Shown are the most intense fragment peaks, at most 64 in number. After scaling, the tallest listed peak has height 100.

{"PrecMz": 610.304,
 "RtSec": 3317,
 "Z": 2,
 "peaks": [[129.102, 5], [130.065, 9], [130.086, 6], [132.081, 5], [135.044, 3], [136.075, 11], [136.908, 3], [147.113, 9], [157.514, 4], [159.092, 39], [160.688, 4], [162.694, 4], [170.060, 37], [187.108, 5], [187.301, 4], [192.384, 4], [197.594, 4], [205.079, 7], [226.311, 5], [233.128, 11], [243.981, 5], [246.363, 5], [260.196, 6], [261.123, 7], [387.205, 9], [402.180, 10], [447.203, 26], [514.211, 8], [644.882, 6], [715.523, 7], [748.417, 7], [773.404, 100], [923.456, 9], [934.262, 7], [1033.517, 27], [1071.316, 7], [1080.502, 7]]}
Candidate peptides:
1. WPYPGTEEIK (probable, 90%)
PTMs: none
Chemical formula: C58H82N12O17
Calculated mass: 1218.5921 Da
Bond coverage: 4 of 9
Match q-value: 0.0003
Taxon: Candidatus Thiodictyon
Residues whose order the peaks leave open: P2-Y3, P4-E8
Fragment annotation: y1-H2O 129.102; y1-NH3 130.086; immonium Y 136.075; y1 147.113; immonium W 159.092; int(PY-CO) 233.128; y2 260.196; int(PY) 261.123; y7++ 387.205; b3 447.203; int(PGTEE) 514.211; y7 773.404; y9 1033.517

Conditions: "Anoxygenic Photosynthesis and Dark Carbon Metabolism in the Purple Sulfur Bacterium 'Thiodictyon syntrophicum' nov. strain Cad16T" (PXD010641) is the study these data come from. Sampled organism(s): Candidatus Thiodictyon syntrophicum str. Cad16. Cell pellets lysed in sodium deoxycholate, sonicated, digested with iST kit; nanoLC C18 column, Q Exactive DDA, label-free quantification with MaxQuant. Experimental condition: strain: Cad16T; genome: GCA_002813775.1; material: cells from in situ dialysis bag culture; medium: autotrophic Pfennig's medium II; setting: Lake Cadagno chemocline, in situ. Enzyme used for proteolysis: trypsin. Mass spectrometer: Q Exactive. Fragmentation method: HCD.